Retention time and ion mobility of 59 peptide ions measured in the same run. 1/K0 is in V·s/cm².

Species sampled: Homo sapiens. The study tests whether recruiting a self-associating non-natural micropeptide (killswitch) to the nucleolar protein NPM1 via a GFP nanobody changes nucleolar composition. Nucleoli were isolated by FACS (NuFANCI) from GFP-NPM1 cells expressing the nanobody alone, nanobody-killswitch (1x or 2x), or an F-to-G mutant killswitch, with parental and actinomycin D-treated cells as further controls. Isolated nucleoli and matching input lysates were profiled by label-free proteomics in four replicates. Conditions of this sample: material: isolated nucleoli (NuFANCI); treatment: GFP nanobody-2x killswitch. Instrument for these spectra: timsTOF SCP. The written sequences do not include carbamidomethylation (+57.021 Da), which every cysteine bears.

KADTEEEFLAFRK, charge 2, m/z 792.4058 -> 1/K0 1.046, RT 29.4 min
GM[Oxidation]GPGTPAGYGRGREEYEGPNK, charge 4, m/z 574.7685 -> 1/K0 0.838, RT 15.7 min
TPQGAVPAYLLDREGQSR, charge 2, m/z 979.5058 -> 1/K0 1.270, RT 33.0 min
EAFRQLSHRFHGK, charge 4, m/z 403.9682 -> 1/K0 0.676, RT 15.9 min
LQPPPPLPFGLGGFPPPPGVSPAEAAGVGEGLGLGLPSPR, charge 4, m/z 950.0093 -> 1/K0 1.232, RT 63.1 min
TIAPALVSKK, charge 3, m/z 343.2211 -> 1/K0 0.687, RT 20.2 min
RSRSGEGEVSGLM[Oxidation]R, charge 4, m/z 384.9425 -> 1/K0 0.713, RT 12.5 min
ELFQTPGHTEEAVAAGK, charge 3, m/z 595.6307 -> 1/K0 0.881, RT 27.3 min
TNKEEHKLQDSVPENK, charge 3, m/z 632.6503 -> 1/K0 0.863, RT 12.4 min
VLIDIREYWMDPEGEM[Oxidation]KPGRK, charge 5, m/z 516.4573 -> 1/K0 0.784, RT 42.7 min
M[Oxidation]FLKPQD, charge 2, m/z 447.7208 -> 1/K0 0.839, RT 19.3 min
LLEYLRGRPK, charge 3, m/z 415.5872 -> 1/K0 0.710, RT 23.8 min
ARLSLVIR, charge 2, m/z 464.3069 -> 1/K0 0.832, RT 28.4 min
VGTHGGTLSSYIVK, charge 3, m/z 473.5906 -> 1/K0 0.763, RT 27.3 min
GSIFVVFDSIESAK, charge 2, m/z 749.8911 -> 1/K0 1.060, RT 54.8 min
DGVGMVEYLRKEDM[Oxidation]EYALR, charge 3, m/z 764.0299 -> 1/K0 1.001, RT 41.0 min
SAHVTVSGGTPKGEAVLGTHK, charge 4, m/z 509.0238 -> 1/K0 0.832, RT 18.0 min
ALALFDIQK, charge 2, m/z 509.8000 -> 1/K0 0.845, RT 42.9 min
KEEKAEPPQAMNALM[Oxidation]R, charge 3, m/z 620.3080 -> 1/K0 0.811, RT 20.5 min
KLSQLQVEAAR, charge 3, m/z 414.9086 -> 1/K0 0.735, RT 20.1 min
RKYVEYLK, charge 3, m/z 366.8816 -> 1/K0 0.718, RT 16.2 min
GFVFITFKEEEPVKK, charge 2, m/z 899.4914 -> 1/K0 1.191, RT 39.9 min
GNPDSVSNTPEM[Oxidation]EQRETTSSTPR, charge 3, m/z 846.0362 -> 1/K0 0.922, RT 15.4 min
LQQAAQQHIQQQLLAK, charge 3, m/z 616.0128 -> 1/K0 0.873, RT 25.8 min
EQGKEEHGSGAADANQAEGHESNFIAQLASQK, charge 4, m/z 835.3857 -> 1/K0 1.061, RT 32.0 min
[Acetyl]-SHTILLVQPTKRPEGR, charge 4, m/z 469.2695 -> 1/K0 0.784, RT 27.3 min
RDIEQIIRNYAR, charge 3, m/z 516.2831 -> 1/K0 0.795, RT 34.0 min
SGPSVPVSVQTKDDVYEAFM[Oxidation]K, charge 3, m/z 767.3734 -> 1/K0 0.936, RT 38.0 min
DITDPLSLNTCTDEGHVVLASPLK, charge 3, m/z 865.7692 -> 1/K0 1.019, RT 47.7 min
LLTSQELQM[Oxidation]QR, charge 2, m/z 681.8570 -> 1/K0 0.983, RT 23.2 min
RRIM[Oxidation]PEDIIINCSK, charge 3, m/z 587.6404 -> 1/K0 0.804, RT 27.7 min
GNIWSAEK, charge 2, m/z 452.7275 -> 1/K0 0.774, RT 21.6 min
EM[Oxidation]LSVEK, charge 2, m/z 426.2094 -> 1/K0 0.799, RT 14.9 min
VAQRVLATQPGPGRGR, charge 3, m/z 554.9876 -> 1/K0 0.828, RT 14.5 min
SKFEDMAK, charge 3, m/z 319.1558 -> 1/K0 0.678, RT 14.3 min
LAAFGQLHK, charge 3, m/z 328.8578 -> 1/K0 0.687, RT 23.6 min
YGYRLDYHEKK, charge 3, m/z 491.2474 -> 1/K0 0.762, RT 16.2 min
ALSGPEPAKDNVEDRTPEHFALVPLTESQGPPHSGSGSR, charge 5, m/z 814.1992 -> 1/K0 1.048, RT 35.4 min
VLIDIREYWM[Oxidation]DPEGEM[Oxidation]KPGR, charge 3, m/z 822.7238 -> 1/K0 0.975, RT 42.6 min
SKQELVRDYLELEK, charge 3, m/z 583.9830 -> 1/K0 0.867, RT 32.3 min
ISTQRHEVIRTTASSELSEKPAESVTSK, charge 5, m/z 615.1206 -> 1/K0 0.928, RT 20.5 min
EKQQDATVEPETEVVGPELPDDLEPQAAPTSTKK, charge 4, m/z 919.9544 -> 1/K0 1.063, RT 38.3 min
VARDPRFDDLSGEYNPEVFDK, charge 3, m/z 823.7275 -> 1/K0 0.956, RT 36.4 min
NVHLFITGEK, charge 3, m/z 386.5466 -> 1/K0 0.747, RT 29.5 min
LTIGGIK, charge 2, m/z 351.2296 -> 1/K0 0.714, RT 25.2 min
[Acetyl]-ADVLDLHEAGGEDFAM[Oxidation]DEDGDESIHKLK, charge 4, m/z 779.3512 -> 1/K0 0.962, RT 40.0 min
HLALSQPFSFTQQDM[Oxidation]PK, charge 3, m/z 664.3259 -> 1/K0 0.902, RT 38.8 min
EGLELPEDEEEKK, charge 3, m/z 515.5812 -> 1/K0 0.795, RT 24.5 min
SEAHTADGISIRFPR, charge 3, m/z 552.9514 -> 1/K0 0.841, RT 30.5 min
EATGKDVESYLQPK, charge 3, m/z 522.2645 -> 1/K0 0.833, RT 26.7 min
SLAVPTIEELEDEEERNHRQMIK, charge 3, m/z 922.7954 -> 1/K0 1.100, RT 40.4 min
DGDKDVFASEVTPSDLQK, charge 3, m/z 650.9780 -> 1/K0 0.854, RT 33.1 min
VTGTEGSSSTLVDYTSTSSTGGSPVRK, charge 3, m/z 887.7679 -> 1/K0 1.065, RT 26.3 min
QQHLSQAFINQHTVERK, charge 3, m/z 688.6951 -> 1/K0 0.934, RT 19.8 min
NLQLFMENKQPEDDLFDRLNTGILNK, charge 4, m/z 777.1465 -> 1/K0 0.972, RT 52.7 min
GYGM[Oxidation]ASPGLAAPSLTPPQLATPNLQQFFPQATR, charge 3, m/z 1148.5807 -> 1/K0 1.170, RT 59.8 min
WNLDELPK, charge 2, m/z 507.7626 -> 1/K0 0.885, RT 38.6 min
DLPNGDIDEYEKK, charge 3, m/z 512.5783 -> 1/K0 0.786, RT 24.5 min
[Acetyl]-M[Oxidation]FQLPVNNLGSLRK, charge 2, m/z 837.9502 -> 1/K0 1.105, RT 46.0 min